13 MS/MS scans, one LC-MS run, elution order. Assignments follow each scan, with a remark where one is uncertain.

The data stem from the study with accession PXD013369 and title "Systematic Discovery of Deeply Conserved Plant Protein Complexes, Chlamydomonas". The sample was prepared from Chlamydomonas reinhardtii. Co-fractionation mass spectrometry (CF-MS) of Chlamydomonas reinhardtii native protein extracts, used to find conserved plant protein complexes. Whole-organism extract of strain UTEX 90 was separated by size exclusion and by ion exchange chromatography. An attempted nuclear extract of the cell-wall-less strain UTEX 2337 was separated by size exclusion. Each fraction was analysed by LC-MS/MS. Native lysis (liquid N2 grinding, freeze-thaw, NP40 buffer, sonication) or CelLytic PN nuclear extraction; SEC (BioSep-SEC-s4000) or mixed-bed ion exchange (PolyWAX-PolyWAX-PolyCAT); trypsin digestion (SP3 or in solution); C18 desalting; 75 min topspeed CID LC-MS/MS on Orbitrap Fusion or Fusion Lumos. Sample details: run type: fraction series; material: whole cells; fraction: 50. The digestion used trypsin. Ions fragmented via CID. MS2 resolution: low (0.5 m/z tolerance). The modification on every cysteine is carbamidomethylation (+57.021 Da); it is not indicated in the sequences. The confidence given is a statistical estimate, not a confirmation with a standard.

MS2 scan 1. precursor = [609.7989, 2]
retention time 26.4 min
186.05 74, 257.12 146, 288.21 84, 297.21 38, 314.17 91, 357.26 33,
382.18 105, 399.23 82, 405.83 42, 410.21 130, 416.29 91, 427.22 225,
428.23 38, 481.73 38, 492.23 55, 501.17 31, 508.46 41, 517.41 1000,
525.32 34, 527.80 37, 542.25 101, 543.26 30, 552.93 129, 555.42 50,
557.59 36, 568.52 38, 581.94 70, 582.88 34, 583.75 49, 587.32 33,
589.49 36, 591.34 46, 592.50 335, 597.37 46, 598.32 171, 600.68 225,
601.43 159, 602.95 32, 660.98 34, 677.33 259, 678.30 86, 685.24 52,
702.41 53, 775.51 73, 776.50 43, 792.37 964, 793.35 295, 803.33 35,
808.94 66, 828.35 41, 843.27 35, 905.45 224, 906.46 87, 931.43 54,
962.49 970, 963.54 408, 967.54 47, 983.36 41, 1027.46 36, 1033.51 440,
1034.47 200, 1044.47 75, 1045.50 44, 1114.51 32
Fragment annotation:
288.21 y2
416.29 y3
677.33 y5
792.37 y6
905.45 y7
962.49 y8
481.73 y8²⁺
1033.51 y9
552.93 y10²⁺
186.05 b2
257.12 b3
314.17 b4
427.22 b5
542.25 b6
702.41 b7
803.33 b8
931.43 b9
1044.47 b10
297.21 b4-NH3
410.21 b5-NH3
525.32 b6-NH3
685.24 b7-NH3
1027.46 b10-NH3
399.23 y3-NH3 or a5
517.41 y4 or y9²⁺
600.68 precursor-H2O²⁺
428.23 b5 iso1
543.26 b6 iso1
678.30 y5 iso1
793.35 y6 iso1
906.46 y7 iso1
963.54 y8 iso1
1034.47 y9 iso1
1045.50 b10 iso1
Best match: NAAGLDCTQLR (99%)
Formula: C48H83N17O18S | Calculated monoisotopic mass: 1217.5823 Da | Error: +0.8 ppm | Intensity explained: 78% | Protein: LysM domain-containing protein (CHLRE_03g175351v5, A0A2K3DXD5) | Protein positions: 465-475 | Taxon: Chlamydomonas reinhardtii | Neutral mass: 1217.583 Da

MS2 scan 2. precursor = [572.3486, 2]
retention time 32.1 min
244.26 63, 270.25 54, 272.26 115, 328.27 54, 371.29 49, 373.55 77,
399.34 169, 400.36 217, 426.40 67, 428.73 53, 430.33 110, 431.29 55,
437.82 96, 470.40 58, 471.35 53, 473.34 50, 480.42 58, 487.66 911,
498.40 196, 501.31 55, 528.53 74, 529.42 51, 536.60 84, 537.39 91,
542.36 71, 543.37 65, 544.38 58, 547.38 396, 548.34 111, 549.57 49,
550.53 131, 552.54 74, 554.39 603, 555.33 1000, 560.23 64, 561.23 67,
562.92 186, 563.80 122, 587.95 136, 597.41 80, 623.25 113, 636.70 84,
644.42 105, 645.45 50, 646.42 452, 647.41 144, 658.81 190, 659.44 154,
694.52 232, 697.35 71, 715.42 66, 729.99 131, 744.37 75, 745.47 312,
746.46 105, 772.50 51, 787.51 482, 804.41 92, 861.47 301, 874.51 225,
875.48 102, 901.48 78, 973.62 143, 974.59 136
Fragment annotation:
272.26 y2
400.36 y3
547.38 y4
646.42 y5
745.47 y6
874.51 y7
437.82 y7²⁺
973.62 y8
487.66 y8²⁺
270.25 b3
399.34 b4
498.40 b5
597.41 b6
744.37 b7
480.42 b5-H2O
371.29 a4
470.40 a5
548.34 y4 iso1
647.41 y5 iso1
746.46 y6 iso1
875.48 y7 iso1
Best match: AVVEVVFKPR (99%)
Formula: C54H90N14O13 | Calculated monoisotopic mass: 1142.6812 Da | Error: +1.3 ppm | Intensity explained: 41% | Protein: Exoribonuclease phosphorolytic domain-containing protein (CHLRE_14g624500v5, A0A2K3CY88) | Protein positions: 69-78 | Taxon: Chlamydomonas reinhardtii | Neutral mass: 1142.683 Da

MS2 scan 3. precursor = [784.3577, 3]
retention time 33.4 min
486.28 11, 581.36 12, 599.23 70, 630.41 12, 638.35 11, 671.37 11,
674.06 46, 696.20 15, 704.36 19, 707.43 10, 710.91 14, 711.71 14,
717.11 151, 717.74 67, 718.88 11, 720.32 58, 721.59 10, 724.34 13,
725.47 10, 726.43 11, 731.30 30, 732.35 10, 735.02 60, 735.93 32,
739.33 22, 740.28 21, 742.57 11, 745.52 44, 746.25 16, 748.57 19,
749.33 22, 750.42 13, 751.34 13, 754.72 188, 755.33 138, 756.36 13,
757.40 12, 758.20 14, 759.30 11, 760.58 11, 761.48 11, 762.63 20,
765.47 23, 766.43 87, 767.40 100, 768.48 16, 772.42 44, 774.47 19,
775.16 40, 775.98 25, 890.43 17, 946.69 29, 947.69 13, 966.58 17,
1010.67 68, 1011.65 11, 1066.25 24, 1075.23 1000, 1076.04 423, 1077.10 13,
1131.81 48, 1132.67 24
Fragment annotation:
731.30 b15²⁺
946.69 b19²⁺
1010.67 b20²⁺
1075.23 b21²⁺
717.11 b21³⁺
1131.81 b22²⁺
754.72 b22³⁺
Best match: VAEATADAGKDTEMADADEKEIA (90%)
Formula: C95H155N25O42S | Calculated monoisotopic mass: 2350.0482 Da | Error: +1.3 ppm | Intensity explained: 45% | Protein: DEK-C domain-containing protein (CHLRE_12g513150v5, A8JH97) | Protein positions: 462-484 | Taxon: Chlamydomonas reinhardtii | Neutral mass: 2350.051 Da

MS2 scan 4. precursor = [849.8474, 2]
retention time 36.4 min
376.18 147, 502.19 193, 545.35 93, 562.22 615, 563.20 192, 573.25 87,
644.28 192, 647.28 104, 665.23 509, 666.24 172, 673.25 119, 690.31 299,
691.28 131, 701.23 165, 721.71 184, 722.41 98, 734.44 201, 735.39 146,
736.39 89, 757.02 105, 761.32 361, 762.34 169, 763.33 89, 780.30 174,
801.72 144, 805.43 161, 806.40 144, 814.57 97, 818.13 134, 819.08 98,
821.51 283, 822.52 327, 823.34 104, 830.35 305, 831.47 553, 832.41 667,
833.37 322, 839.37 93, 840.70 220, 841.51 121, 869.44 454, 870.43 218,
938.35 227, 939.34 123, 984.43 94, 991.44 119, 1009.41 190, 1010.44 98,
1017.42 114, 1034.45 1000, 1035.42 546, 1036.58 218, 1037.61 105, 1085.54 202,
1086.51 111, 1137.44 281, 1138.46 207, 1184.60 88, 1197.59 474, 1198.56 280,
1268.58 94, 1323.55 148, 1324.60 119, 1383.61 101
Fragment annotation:
376.18 y3
562.22 y5
690.31 y6
761.32 y7
1034.45 y9
1197.59 y10
1268.58 y11
1383.61 y12
757.02 y13²⁺
502.19 b5
665.23 b6
938.35 b8
1009.41 b9
1137.44 b10
1323.55 b12
673.25 y6-NH3
1017.42 y9-NH3
647.28 b6-H2O
991.44 b9-H2O
840.70 precursor-H2O²⁺
563.20 y5 iso1
666.24 b6 iso1
691.28 y6 iso1
762.34 y7 iso1
939.34 b8 iso1
1010.44 b9 iso1
1035.42 y9 iso1
1138.46 b10 iso1
1198.56 y10 iso1
1324.60 b12 iso1
Best match: DAEDAYWSAQGENDK (99%)
Formula: C71H99N19O30 | Calculated monoisotopic mass: 1697.6805 Da | Error: -0.2 ppm | Intensity explained: 53% | Protein: Coiled-coil domain-containing protein (CHLRE_14g629500v5, A0A2K3CYL1) | Protein positions: 28-42 | Taxon: Chlamydomonas reinhardtii | Neutral mass: 1697.680 Da

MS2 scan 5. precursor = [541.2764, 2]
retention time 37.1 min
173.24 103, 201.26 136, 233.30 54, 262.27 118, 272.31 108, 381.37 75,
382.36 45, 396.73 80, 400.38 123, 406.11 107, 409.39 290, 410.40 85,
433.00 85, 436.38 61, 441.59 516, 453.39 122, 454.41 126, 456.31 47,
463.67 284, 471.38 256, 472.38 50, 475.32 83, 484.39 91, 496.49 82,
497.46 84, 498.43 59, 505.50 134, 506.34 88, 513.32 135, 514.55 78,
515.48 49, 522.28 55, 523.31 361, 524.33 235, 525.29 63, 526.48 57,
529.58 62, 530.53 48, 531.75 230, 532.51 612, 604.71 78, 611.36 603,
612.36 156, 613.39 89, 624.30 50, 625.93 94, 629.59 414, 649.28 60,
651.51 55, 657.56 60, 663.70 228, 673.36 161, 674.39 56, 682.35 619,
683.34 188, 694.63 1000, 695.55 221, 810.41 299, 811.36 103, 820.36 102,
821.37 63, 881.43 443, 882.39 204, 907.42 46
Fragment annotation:
262.27 y2
409.39 y3
611.36 y5
682.35 y6
810.41 y7
881.43 y8
441.59 y8²⁺
201.26 b2
272.31 b3
400.38 b4
471.38 b5
673.36 b7
820.36 b8
907.42 b9
522.28 y4-H2O
523.31 y4-NH3
453.39 b5-H2O
173.24 a2
532.51 precursor-H2O²⁺
410.40 y3 iso1
472.38 b5 iso1
612.36 y5 iso1
674.39 b7 iso1
683.34 y6 iso1
811.36 y7 iso1
821.37 b8 iso1
882.39 y8 iso1
Best match: SLAQAAMFSR (99%)
Formula: C46H76N14O14S | Calculated monoisotopic mass: 1080.5386 Da | Error: -0.3 ppm | Intensity explained: 55% | Protein: CREG-like beta-barrel domain-containing protein (CHLRE_10g440700v5, A0A2K3DAH2) | Protein positions: 186-195 | Taxon: Chlamydomonas reinhardtii | Neutral mass: 1080.538 Da

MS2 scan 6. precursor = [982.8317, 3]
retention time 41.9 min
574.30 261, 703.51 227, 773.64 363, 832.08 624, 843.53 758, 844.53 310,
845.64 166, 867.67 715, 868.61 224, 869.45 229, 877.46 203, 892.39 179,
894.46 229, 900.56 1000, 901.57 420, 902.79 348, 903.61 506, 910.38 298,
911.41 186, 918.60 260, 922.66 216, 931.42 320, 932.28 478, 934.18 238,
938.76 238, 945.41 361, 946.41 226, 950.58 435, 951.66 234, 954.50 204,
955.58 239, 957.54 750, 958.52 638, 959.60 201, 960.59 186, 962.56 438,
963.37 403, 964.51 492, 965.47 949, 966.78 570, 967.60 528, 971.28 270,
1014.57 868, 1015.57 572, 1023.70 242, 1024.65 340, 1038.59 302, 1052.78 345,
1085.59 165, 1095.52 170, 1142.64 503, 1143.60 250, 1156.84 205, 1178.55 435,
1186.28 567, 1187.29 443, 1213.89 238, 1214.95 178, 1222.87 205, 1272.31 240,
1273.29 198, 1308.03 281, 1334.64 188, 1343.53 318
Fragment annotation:
574.30 y6
843.53 y9
900.56 y10
957.54 y11
1014.57 y12
1085.59 y13
1142.64 y14
910.38 b12
1038.59 b14
1095.52 b15
1334.64 b18
703.51 b19²⁺
832.08 b22²⁺
867.67 b23²⁺
931.42 b25²⁺
1052.78 b29²⁺
1222.87 b33²⁺
1272.31 b34²⁺
1308.03 b35²⁺
1343.53 b36²⁺
892.39 b12-H2O
922.66 b25-H2O²⁺
844.53 y9 iso1
901.57 y10 iso1
911.41 b12 iso1
1015.57 y12 iso1
1143.60 y14 iso1
Best match: QPAAGAGAGGTAGAGPAAASAVAAGAGGGPTAAVAASR (90%)
Formula: C121H200N42O44 | Calculated monoisotopic mass: 2945.4704 Da | Error: +1.0 ppm | Intensity explained: 46% | Protein: tRNA-splicing endonuclease subunit Sen54 N-terminal domain-containing protein (CHLRE_03g204750v5, A0A2K3DZ39) | Protein positions: 278-315 | Taxon: Chlamydomonas reinhardtii | Neutral mass: 2945.473 Da

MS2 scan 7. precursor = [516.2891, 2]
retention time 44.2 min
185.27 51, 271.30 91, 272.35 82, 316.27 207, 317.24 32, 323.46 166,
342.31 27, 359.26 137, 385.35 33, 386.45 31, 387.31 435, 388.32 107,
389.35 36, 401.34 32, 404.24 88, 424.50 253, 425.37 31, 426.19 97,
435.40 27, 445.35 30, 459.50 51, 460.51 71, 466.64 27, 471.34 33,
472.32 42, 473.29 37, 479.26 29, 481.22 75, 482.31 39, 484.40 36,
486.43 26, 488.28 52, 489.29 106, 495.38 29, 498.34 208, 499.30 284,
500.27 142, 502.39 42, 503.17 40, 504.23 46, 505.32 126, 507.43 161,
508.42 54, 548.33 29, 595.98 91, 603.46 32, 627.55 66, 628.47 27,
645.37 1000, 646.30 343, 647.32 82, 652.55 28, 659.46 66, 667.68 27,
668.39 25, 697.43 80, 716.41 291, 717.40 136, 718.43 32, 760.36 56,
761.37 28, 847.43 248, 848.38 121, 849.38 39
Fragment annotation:
385.35 y3
548.33 y4
645.37 y5
323.46 y5²⁺
716.41 y6
847.43 y7
424.50 y7²⁺
185.27 b2
316.27 b3
387.31 b4
484.40 b5
760.36 b7
507.43 precursor-H2O²⁺
388.32 b4 iso1
646.30 y5 iso1
717.40 y6 iso1
761.37 b7 iso1
848.38 y7 iso1
Best match: ALMAPYLPR (99%)
Formula: C48H78N12O11S | Calculated monoisotopic mass: 1030.5634 Da | Error: +0.3 ppm | Intensity explained: 56% | Protein: 26S proteasome non-ATPase regulatory subunit 1 homolog (CHLRE_17g727950v5, A0A2K3CQS9) | Protein positions: 431-439 | Taxon: Chlamydomonas reinhardtii | Neutral mass: 1030.564 Da

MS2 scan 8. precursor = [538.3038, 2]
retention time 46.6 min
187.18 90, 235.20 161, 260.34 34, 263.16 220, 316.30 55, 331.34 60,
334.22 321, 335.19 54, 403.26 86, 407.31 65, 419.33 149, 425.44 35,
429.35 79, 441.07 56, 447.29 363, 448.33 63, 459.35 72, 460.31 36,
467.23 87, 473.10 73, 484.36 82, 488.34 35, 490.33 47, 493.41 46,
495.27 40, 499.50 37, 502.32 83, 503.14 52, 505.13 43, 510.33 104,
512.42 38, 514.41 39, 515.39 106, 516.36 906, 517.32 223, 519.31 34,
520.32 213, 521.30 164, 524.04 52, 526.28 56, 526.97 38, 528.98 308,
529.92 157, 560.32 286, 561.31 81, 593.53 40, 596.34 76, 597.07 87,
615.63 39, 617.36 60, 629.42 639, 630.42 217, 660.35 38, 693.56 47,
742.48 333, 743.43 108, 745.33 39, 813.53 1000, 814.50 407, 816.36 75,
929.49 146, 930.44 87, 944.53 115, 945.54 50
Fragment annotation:
260.34 y2
331.34 y3
459.35 y4
516.36 y5
629.42 y6
742.48 y7
813.53 y8
407.31 y8²⁺
944.53 y9
263.16 b2
334.22 b3
447.29 b4
560.32 b5
617.36 b6
745.33 b7
816.36 b8
929.49 b9
429.35 b4-H2O
235.20 a2
528.98 precursor-H2O²⁺
448.33 b4 iso1
517.32 y5 iso1
561.31 b5 iso1
630.42 y6 iso1
743.43 y7 iso1
814.50 y8 iso1
930.44 b9 iso1
945.54 y9 iso1
Best match: MMALIGQALK (99%)
Formula: C47H86N12O12S2 | Calculated monoisotopic mass: 1074.5930 Da | Error: +0.1 ppm | Intensity explained: 72% | Protein: WD40 repeat-containing protein SMU1 (CHLRE_01g020400v5, A8HPU4) | Protein positions: 161-170 | Taxon: Chlamydomonas reinhardtii | Neutral mass: 1074.593 Da

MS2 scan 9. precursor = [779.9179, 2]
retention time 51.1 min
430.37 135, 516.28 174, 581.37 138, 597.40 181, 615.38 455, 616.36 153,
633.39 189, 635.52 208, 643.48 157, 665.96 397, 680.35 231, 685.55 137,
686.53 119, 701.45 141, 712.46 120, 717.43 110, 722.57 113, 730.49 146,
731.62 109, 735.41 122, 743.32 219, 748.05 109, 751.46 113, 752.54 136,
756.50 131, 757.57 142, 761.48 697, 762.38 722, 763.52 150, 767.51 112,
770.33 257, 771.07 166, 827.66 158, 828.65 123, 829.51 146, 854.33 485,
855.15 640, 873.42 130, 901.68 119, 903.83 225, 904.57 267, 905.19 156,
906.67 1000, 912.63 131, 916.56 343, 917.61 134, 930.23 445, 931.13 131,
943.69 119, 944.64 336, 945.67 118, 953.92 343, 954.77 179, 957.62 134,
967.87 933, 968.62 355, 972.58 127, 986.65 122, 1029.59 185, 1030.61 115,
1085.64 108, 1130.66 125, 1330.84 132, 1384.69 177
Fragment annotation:
701.45 y6
829.51 y7
916.56 y8
1029.59 y9
1330.84 y12
665.96 y12²⁺
643.48 b6
986.65 b9
1384.69 b13
712.46 b7-H2O
615.38 a6
730.49 b7 or y13²⁺
771.07 precursor-H2O²⁺
917.61 y8 iso1
1030.61 y9 iso1
Best match: VELGMLSQQLEGVR (90%)
Formula: C66H115N19O22S | Calculated monoisotopic mass: 1557.8185 Da | Error: +1.8 ppm | Intensity explained: 20% | Protein: GRIP domain-containing protein (CHLRE_09g398808v5, A0A2K3DEU8) | Protein positions: 1287-1300 | Taxon: Chlamydomonas reinhardtii | Neutral mass: 1557.821 Da

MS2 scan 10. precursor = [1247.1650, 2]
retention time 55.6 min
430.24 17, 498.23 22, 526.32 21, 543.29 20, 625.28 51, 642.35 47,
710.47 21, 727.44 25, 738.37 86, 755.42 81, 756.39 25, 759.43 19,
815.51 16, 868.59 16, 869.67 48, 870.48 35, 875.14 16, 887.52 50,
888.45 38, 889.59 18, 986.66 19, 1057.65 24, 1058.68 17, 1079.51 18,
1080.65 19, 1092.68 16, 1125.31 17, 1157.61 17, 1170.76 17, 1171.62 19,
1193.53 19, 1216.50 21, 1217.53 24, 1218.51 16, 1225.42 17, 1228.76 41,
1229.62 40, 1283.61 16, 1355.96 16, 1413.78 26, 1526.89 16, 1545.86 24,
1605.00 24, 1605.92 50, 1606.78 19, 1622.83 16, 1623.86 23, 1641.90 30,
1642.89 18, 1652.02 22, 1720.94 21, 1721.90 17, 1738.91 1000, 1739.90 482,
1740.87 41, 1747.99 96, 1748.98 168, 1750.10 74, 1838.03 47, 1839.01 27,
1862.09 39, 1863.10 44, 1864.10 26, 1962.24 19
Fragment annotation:
1641.90 y14
1738.91 y15
1838.03 y16
543.29 b5
755.42 b7
1623.86 y14-H2O
1720.94 y15-H2O
526.32 b5-NH3
738.37 b7-NH3
727.44 a7
756.39 b7 iso1
1642.89 y14 iso1
1739.90 y15 iso1
1839.01 y16 iso1
Best match: LPANFLVPPPLIEHVSGEYLCK (60%)
Neutral mass: 2492.315 Da

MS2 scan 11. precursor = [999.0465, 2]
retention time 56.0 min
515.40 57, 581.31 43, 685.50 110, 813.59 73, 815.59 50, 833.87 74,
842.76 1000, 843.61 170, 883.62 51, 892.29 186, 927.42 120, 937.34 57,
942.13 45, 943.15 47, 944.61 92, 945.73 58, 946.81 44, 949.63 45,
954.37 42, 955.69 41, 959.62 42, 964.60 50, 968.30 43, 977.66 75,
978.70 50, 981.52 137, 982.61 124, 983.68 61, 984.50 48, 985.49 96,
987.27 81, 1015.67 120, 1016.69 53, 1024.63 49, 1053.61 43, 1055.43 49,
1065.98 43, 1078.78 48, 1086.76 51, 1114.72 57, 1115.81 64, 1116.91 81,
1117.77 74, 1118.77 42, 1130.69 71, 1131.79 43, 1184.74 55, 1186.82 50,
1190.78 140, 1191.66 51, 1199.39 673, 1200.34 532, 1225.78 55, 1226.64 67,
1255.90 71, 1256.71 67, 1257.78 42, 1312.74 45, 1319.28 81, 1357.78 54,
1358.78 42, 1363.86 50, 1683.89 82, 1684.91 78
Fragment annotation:
515.40 y4
685.50 y6
813.59 y7
944.61 y8
1015.67 y9
1114.72 y10
1357.78 y12
1683.89 y16
842.76 y16²⁺
892.29 y17²⁺
883.62 b9
982.61 b10
1053.61 b11
1184.74 b12
1312.74 b13
1225.78 y11-H2O
1226.64 y11-NH3
964.60 b10-H2O
945.73 y8 iso1
983.68 b10 iso1
1016.69 y9 iso1
1358.78 y12 iso1
1684.91 y16 iso1
Best match: TLVPASANEVAMQGLNLLR (99%)
Formula: C86H149N25O27S | Calculated monoisotopic mass: 1996.0775 Da | Error: +0.5 ppm | Intensity explained: 41% | Protein: PCI domain-containing protein (CHLRE_17g708300v5, A0A2K3CPH2) | Protein positions: 95-113 | Taxon: Chlamydomonas reinhardtii | Neutral mass: 1996.078 Da

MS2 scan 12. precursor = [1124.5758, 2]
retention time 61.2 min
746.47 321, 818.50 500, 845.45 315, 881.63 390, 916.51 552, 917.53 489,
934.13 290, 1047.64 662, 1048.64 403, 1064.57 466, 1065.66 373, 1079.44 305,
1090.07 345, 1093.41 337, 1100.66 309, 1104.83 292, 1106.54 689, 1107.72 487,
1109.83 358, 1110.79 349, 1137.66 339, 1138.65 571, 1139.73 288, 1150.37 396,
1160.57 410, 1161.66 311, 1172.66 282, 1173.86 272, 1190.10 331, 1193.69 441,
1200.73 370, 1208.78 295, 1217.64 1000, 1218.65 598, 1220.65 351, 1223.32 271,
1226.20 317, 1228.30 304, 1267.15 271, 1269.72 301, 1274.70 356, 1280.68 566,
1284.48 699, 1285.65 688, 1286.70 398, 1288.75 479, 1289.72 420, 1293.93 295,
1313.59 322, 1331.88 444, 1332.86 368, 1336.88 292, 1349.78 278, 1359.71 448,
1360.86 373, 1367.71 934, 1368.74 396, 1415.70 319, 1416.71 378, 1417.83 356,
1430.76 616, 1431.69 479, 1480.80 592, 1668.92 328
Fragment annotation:
818.50 y7
1064.57 y9
1193.69 y10
1280.68 y11
1367.71 y12
1480.80 y13
881.63 b8
1430.76 b13
1349.78 y12-H2O
1065.66 y9 iso1
1368.74 y12 iso1
1431.69 b13 iso1
Best match: SPELLDIISSEFVEEGSLQR (90%)
Formula: C98H158N24O36 | Calculated monoisotopic mass: 2247.1271 Da | Error: +4.4 ppm | Intensity explained: 23% | Protein: Uncharacterized protein (CHLRE_13g565650v5, A8HRQ4) | Protein positions: 322-341 | Taxon: Chlamydomonas reinhardtii | Neutral mass: 2247.137 Da

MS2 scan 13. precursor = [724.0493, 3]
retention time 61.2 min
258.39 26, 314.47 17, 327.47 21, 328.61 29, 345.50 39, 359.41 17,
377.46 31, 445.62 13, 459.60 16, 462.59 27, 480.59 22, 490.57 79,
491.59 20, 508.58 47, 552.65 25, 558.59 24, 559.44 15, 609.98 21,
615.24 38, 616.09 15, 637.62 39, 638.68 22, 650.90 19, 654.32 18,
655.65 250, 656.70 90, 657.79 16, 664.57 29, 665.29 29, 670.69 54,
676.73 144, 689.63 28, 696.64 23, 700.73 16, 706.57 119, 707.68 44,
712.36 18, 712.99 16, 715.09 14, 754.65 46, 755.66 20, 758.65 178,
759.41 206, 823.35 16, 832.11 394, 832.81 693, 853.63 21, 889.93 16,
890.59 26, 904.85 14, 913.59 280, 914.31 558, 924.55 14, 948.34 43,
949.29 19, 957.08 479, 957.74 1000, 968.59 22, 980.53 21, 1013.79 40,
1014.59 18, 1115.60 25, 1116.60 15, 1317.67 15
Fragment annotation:
754.65 y6
853.63 y7
615.24 y10²⁺
664.57 y11²⁺
832.11 y14²⁺
913.59 y15²⁺
957.08 y16²⁺
1013.79 y17²⁺
258.39 b3
345.50 b4
508.58 b5
948.34 y16-H2O²⁺
327.47 b4-H2O
490.57 b5-H2O
480.59 a5
655.65 y5 or b6
758.65 y13²⁺ or b14²⁺
491.59 b5-H2O iso1
755.66 y6 iso1
Best match: SGLSYFSTVIFDVVPVFHR (99%)
Formula: C104H152N24O27 | Calculated monoisotopic mass: 2169.1259 Da | Error: +0.1 ppm | Intensity explained: 36% | Neutral mass: 2169.126 Da